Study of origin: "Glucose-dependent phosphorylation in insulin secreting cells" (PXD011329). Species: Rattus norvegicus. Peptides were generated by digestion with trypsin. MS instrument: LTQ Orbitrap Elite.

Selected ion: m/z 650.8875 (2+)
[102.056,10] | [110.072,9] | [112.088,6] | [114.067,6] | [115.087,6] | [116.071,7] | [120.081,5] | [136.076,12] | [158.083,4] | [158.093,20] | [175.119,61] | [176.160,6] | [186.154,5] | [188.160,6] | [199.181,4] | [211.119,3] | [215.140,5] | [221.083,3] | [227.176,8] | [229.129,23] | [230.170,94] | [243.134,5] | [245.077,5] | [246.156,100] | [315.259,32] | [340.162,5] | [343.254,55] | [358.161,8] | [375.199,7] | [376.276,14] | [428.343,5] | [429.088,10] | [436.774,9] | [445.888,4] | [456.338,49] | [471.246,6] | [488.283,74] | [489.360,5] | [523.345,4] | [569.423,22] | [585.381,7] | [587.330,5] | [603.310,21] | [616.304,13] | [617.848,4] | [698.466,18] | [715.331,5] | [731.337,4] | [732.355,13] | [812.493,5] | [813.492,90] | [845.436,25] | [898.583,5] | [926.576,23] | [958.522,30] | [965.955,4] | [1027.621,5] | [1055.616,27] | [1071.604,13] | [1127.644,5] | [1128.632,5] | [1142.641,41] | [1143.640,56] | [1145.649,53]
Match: [TMT6plex]-LLIEDLEAR (99%)
Modifications: a TMT 6/10/11-plex tag on the N-terminus
Theoretical neutral mass: 1299.7601 Da
Precursor error: +0.3 ppm
Observed mass: 1299.760 Da
Order not shown by the fragments: none
Peak labels: 102.056 is imm E; 112.088 is imm R-NH3; 158.093 is y1-NH3; 175.119 is y1; 199.181 is int. LI-CO; 215.140 is int. IE-CO; 227.176 is int. LI; 229.129 is y2-NH3; 230.170 is tag ion; 243.134 is int. IE; 245.077 is int. ED; 246.156 is y2; 315.259 is a1; 343.254 is b1; 358.161 is int. IED; 375.199 is y3; 428.343 is a2; 456.338 is b2; 471.246 is y8-NH3++; 488.283 is y4; 569.423 is b3; 603.310 is y5; 698.466 is b4; 715.331 is y6-NH3; 732.355 is y6; 813.492 is b5; 845.436 is y7; 898.583 is a6; 926.576 is b6; 958.522 is y8; 1027.621 is a7; 1055.616 is b7